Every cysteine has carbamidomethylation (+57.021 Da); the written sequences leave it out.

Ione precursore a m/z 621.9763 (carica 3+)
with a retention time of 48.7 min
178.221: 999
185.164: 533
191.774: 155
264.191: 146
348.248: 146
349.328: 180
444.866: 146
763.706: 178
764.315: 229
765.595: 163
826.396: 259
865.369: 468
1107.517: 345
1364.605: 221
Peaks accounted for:
764.32	y7
865.37	y8 +T
1107.52	y9 +K[GG]
1364.61	y11 +EQ
826.40	y14++ +SSI
185.16	a2
Likeliest peptide: VISSIEQK[GG]TMADGNEK [90%]
Modifications: a diglycine remnant of ubiquitin on K8
Calculated monoisotopic mass: 1862.9044 Da
Precursor mass error: +1.4 ppm
Intensity explained: 49%
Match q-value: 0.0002
Source protein: 14-3-3 protein eta (YWHAH, Q04917)
Observed mass: 1862.907 Da
Residues whose order the peaks leave open: V1-I2, S3-I5, E6-Q7, M10-K16

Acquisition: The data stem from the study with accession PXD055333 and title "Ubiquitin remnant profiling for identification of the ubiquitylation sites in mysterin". Species of origin: Homo sapiens. Recorded for this sample: strain: HEK293T; material: cells; genotype: mysterin RING finger and RZ finger mutant (H4014N/H4509A) overexpression; extract: K-ε-GG ubiquitin remnant peptide enrichment. Peptides were generated by digestion with trypsin. Fragmentation by HCD; spectra measured on Orbitrap Fusion Lumos.